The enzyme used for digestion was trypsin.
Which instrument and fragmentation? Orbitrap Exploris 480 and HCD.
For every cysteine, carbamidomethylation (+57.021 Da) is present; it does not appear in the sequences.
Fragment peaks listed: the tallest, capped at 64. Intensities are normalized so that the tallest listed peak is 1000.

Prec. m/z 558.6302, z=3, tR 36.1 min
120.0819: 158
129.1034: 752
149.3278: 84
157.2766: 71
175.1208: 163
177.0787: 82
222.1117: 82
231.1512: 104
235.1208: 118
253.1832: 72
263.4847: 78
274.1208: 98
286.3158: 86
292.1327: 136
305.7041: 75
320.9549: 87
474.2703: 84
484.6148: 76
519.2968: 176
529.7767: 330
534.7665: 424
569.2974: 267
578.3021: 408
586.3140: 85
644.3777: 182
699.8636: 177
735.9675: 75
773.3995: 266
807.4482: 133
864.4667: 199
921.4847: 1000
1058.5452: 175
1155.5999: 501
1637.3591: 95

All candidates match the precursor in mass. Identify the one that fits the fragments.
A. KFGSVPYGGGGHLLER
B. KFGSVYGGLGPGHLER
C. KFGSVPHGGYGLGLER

Candidate C. Ion types: b and y; matched: 8 for A, 6 for B and 13 for C.

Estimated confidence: very strong, 99%
Fragment assignments:
120.0819 immonium F
175.1208 y1
235.1208 int PH
274.1208 int FGS-H2O
292.1327 int FGS
474.2703 y4
519.2968 b5
529.7767 y10(2+)
569.2974 y11-H2O(2+)
578.3021 y11(2+)
644.3777 y6
699.8636 y14(2+)
773.3995 y15(2+)
807.4482 y7
864.4667 y8
921.4847 y9
1058.5452 y10
1155.5999 y11